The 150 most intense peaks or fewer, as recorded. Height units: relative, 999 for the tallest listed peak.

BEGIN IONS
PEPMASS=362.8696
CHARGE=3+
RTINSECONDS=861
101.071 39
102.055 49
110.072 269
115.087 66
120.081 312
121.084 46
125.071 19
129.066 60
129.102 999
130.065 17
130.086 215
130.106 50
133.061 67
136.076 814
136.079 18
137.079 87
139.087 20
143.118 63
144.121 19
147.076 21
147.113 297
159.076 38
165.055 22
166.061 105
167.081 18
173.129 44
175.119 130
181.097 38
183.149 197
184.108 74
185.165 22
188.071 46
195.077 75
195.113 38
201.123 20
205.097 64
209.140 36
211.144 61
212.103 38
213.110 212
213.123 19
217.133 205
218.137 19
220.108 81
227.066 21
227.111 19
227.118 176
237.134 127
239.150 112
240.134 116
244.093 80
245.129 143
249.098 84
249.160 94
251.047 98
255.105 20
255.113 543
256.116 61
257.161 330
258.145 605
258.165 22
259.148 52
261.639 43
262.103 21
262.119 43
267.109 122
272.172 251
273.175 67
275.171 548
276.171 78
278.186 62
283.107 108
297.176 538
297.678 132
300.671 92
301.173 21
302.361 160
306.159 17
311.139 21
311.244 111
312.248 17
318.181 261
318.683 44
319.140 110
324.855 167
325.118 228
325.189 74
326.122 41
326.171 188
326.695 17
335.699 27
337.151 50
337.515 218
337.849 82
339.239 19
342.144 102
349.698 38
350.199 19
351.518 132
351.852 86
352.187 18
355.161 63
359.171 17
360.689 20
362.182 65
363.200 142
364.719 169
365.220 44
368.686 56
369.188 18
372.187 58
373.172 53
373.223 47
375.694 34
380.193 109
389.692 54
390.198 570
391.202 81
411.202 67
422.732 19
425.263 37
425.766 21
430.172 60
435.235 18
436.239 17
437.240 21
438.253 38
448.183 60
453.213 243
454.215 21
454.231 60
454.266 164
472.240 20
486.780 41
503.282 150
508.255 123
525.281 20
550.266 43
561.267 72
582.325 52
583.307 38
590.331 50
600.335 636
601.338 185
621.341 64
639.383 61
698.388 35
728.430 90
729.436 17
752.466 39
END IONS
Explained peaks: 101.071 -> Q immonium, 120.081 -> F immonium, 121.084 -> F immonium iso1, 129.102 -> y1-18, 130.086 -> y1-17, 130.106 -> y1-18 iso1, 147.113 -> y1, 184.108 -> a2, 195.077 -> b2-17, 212.103 -> b2, 257.161 -> y2-18, 258.145 -> y2-17, 258.165 -> y2-18 iso1, 259.148 -> y2-17 iso1, 275.171 -> y2, 300.671 -> y5^2, 301.173 -> y5^2 iso1, 324.855 -> y8^3, 325.189 -> y8^3 iso1, 326.171 -> int PID, 339.239 -> int KPI, 342.144 -> b3-17, 359.171 -> b3, 364.719 -> y6^2, 365.220 -> y6^2 iso1, 372.187 -> y3-18, 373.172 -> y3-17, 373.223 -> int PFK, 390.198 -> y3, 391.202 -> y3 iso1, 438.253 -> y7^2, 454.231 -> int PIDQ, 454.266 -> int KPID, 486.780 -> y8^2, 503.282 -> y4, 582.325 -> y5-18, 583.307 -> y5-17, 600.335 -> y5, 601.338 -> y5 iso1, 698.388 -> int PFKPID, 728.430 -> y6, 729.436 -> y6 iso1
Candidate peptides:
* NPFKPIDQK - confident
Modifications: none
Elemental formula: C50H79N13O14
Theoretical neutral mass: 1085.5869 Da
Bond coverage: 8 of 8
Observed mass: 1085.587 Da

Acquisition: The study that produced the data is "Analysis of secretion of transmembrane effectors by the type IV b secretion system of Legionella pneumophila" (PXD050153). Species of origin: Legionella pneumophila. Proteolysis: trypsin. Spectra were recorded on Q Exactive using HCD fragmentation.